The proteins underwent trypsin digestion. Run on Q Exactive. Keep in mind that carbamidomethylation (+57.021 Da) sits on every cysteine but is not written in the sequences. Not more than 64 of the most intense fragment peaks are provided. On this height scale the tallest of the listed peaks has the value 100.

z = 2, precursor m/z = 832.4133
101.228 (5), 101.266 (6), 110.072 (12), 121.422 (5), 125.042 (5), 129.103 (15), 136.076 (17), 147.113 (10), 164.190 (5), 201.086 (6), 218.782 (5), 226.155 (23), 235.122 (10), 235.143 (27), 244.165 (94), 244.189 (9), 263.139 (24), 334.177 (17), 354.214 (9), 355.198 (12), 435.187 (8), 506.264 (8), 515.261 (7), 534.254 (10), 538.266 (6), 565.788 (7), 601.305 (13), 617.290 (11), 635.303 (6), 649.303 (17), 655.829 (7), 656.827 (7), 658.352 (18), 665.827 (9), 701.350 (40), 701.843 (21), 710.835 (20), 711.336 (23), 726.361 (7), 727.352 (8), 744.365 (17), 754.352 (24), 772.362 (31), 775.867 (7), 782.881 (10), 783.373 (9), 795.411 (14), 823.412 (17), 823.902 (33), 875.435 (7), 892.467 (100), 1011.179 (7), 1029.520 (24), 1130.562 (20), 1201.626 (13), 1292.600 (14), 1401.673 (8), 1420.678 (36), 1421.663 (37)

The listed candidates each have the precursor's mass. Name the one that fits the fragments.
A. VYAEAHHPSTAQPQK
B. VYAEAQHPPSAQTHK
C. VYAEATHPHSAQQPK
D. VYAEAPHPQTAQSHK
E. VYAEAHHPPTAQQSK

C, namely VYAEATHPHSAQQPK. b and y ion matches: 13 for A, 12 for B, 22 for C, 12 for D and 12 for E.

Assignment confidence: 99%
Peak identities:
ion	m/z
y1+	147.113
y2+	244.165
y6+	658.352
y7+	795.411
y8+	892.467
y9+	1029.520
y9++	515.261
y10+	1130.562
y10++	565.788
y11++	601.305
y12++	665.827
y13+	1401.673
y13++	701.350
y14++	782.881
b2+	263.139
b3+	334.177
b5+	534.254
b6+	635.303
b7+	772.362
b12+	1292.600
b13+	1420.678
b13++	710.835
y1-H2O+	129.103
y2-H2O+	226.155
y3-H2O+	354.214
y3-NH3+	355.198
y8-NH3+	875.435
y9-H2O++	506.264
y12-H2O++	656.827
b6-H2O+	617.290
b7-H2O+	754.352
a2+	235.143
a7+	744.365
parent-H2O++	823.412
parent-NH3++	823.902
internal-AE	201.086
internal-YAEA	435.187
internal-PHSAQQ	649.303
imm(H)	110.072
imm(Y)	136.076
b13++ isotope	711.336